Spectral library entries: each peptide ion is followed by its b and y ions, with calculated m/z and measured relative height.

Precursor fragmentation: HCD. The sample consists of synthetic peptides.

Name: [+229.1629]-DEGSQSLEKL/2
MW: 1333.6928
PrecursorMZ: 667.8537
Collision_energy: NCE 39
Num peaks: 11
132.102 10 y1
260.197 40 y2
345.197 88 b1
389.239 5 y3
474.240 25 b2
531.261 35 b3
618.293 53 b4
746.352 70 b5
833.384 100 b6
946.468 31 b7
1075.510 27 b8

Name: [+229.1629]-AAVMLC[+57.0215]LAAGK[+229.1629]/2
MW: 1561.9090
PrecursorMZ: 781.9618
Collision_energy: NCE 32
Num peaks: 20
301.207 59 b1
372.244 81 b2
376.276 37 y1
433.297 73 y2
471.313 100 b3
504.334 66 y3
575.371 64 y4
602.353 79 b4
688.456 36 y5
715.437 51 b5
848.486 64 y6
875.468 35 b6
961.570 37 y7
988.552 27 b7
1059.589 29 b8
1092.611 45 y8
1130.626 20 b9
1187.648 4 b10
1191.679 19 y9
1262.716 15 y10

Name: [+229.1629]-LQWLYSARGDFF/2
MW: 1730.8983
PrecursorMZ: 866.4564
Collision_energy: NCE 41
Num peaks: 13
343.254 87 b1
471.313 100 b2
641.304 5 y5
657.392 61 b3
712.341 11 y6
770.476 41 b4
799.373 15 y7
933.540 19 b5
962.437 20 y8
1020.572 6 b6
1075.521 14 y9
1261.600 15 y10
1389.659 7 y11

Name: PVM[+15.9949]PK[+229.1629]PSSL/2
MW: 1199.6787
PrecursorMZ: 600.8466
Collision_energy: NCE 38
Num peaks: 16
132.102 2 y1
197.128 80 b2
219.134 5 y2
306.166 3 y3
344.164 55 b3
380.742 1 y5++
399.741 11 b5++
403.219 28 y4
429.268 7 y6++
502.786 8 y7++
535.299 2 b8++
760.477 14 y5
798.474 5 b5
857.529 100 y6
1004.565 14 y7
1103.633 3 y8

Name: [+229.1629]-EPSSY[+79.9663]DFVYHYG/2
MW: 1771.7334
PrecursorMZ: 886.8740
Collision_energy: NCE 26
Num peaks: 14
359.213 55 b1
376.162 77 y3
539.225 67 y4
630.330 4 b4
638.293 8 y5
707.771 5 y11++
767.826 69 b10++
785.362 21 y6
849.358 100 b11++
988.386 35 b6
1135.455 21 b7
1234.523 56 b8
1397.586 55 b9
1414.535 27 y11

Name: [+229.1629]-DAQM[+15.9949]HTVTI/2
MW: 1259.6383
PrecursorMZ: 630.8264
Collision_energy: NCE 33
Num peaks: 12
233.150 13 y2
345.197 4 b1
414.697 42 b5++
416.234 2 b2
465.221 100 b6++
514.755 33 b7++
544.293 12 b3
565.279 19 b8++
570.325 3 y5
691.328 15 b4
828.387 5 b5
929.435 1 b6

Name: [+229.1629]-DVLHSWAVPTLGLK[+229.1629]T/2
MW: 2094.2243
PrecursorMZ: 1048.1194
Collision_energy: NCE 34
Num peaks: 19
345.197 56 b1
444.266 49 b2
477.323 21 y2
529.345 12 y8++
557.350 74 b3
647.429 27 y4
694.409 36 b4
760.513 10 y5
781.441 31 b5
958.613 100 y7
967.520 13 b6
988.590 12 b14++
1038.557 30 b7
1057.682 16 y8
1128.719 12 y9
1137.625 33 b8
1314.798 11 y10
1401.830 16 y11
1538.889 6 y12

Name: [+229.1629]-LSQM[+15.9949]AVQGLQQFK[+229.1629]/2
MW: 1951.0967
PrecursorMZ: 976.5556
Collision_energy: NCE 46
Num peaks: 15
343.254 98 b1
376.276 67 y1
430.286 89 b2
523.344 49 y2
558.345 100 b3
651.403 22 y3
705.380 12 b4
776.417 7 b5
779.461 14 y4
875.486 3 b6
892.545 4 y5
949.567 11 y6
1077.625 4 y7
1176.694 2 y8
1247.731 1 y9